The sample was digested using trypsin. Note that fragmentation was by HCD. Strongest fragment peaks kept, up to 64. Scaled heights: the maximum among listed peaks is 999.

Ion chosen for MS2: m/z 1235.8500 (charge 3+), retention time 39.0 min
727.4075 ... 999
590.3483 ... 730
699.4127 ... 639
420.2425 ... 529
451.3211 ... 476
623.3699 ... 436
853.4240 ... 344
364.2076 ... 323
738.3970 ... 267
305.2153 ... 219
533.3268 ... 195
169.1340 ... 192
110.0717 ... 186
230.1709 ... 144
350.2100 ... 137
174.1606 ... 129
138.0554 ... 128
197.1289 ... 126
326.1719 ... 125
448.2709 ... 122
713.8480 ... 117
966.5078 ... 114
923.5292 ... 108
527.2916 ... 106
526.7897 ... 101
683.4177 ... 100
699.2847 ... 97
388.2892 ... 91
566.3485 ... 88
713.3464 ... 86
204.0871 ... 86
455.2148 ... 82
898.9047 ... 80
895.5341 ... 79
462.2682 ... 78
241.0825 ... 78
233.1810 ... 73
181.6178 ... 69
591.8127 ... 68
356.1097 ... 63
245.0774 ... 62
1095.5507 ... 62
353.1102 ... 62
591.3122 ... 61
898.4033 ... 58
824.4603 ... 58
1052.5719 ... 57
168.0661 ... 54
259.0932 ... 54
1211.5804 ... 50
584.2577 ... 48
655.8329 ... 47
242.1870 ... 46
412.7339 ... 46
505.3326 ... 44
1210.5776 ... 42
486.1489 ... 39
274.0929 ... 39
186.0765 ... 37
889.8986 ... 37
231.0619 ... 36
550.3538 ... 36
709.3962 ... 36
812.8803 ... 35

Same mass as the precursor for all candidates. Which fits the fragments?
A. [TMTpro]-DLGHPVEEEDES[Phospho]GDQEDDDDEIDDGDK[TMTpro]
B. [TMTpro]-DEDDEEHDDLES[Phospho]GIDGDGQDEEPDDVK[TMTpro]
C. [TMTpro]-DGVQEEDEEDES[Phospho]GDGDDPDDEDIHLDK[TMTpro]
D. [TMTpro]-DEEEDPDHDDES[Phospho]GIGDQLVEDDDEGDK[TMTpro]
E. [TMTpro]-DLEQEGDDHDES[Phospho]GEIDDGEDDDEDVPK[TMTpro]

Answer: A ([TMTpro]-DLGHPVEEEDES[Phospho]GDQEDDDDEIDDGDK[TMTpro]). Matched b and y ions by option: 22 for A, 2 for B, 3 for C, 4 for D and 3 for E.

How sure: confident
Ions assigned:
451.3211: y1
566.3485: y2
623.3699: y3
738.3970: y4
853.4240: y5
966.5078: y6
1095.5507: y7
1210.5776: y8
420.2425: b1
533.3268: b2
590.3483: b3
727.4075: b4
364.2076: b4^2
824.4603: b5
412.7339: b5^2
923.5292: b6
462.2682: b6^2
1052.5719: b7
526.7897: b7^2
591.3122: b8^2
655.8329: b9^2
713.3464: b10^2
709.3962: b4-18
898.4033: b14-98^2
505.3326: a2
699.4127: a4
895.5341: a6
169.1340: internal PV-28
197.1289: internal PV
231.0619: internal DD
241.0825: internal EE-18
245.0774: internal ED
259.0932: internal EE
326.1719: internal PVE
455.2148: internal PVEE
584.2577: internal PVEEE
699.2847: internal PVEEED
110.0717: imm H
305.2153: cleaved tag
527.2916: b7^2 M+1
591.8127: b8^2 M+1
713.8480: b10^2 M+1
898.9047: b14-98^2 M+1
1211.5804: y8 M+1